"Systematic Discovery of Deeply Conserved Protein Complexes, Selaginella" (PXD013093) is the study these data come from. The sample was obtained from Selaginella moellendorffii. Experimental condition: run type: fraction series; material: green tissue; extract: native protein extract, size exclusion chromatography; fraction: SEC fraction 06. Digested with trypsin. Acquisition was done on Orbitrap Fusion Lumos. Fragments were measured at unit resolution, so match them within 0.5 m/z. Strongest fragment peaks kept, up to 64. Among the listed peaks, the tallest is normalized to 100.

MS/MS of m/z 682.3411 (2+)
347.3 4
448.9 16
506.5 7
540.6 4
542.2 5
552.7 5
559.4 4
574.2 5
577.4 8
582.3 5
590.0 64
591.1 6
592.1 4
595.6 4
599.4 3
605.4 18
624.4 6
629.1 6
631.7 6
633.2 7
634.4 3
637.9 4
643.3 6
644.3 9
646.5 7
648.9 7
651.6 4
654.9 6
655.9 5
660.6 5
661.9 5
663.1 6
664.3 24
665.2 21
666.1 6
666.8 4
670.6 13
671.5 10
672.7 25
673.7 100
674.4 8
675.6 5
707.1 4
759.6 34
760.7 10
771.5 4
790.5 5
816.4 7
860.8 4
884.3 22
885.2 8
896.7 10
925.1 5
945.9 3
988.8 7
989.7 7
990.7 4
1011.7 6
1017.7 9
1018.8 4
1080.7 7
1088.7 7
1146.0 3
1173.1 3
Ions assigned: 347.3 (y3 +ATR), 759.6 (y7), 896.7 (y8 +H), 448.9 (y8²⁺), 1011.7 (y9 +D), 605.4 (b6), 790.5 (b8 +AN), 1017.7 (b10 +NL), 1088.7 (b11 +A), 670.6 (y6-H2O), 577.4 (a6), 673.7 (precursor-H2O²⁺), 760.7 (y7 isotope), 1018.8 (b10 isotope)
Top hit: (pyro)-QAVADHANNLATR
Reliability: confident, 99%
Calculated mass: 1362.6640 Da; Matched intensity: 38%; Cleavages seen: 6 of 12; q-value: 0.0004; Measured neutral mass: 1362.668 Da; Residues the ladder does not order: Q1-A4, A7-N8, N9-L10, T12-R13